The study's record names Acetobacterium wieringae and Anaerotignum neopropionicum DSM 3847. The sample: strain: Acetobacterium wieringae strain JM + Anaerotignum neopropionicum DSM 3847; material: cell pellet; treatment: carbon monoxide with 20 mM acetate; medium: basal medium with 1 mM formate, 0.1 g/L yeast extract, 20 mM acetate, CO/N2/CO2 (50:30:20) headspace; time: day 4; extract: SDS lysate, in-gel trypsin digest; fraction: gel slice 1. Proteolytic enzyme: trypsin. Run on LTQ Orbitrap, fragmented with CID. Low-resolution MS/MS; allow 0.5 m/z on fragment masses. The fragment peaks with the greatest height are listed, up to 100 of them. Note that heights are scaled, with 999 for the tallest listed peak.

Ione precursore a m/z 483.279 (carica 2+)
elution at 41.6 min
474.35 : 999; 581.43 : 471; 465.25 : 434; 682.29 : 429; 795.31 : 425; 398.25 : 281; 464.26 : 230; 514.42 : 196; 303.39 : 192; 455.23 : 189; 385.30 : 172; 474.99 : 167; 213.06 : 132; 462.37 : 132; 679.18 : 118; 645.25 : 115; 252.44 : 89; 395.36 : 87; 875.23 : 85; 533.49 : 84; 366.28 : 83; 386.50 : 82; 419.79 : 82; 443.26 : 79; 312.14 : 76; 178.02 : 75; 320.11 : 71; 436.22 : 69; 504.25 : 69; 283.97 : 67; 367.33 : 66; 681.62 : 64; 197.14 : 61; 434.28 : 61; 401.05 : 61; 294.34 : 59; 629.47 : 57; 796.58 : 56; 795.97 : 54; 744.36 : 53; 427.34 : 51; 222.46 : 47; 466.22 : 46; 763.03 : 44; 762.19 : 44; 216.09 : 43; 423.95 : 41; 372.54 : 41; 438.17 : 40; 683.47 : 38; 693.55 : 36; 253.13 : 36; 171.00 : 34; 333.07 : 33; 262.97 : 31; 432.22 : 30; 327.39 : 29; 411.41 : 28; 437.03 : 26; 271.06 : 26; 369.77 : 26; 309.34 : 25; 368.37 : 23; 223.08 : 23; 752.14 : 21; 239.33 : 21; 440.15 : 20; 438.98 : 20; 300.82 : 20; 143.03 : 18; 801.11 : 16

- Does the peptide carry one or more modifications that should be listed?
  No, none to report.

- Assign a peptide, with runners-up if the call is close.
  {"GLLTFMVGK": "high"}

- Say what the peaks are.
  y3 303.39 | b4 385.30 | y7(2+) 398.25 | y4 434.28 | y8(2+) 455.23 | prec-H2O(2+) 474.35 | b5-H2O 514.42 | y5 581.43 | b6-H2O 645.25 | y6 682.29 | y6 13C 683.47 | y7 795.31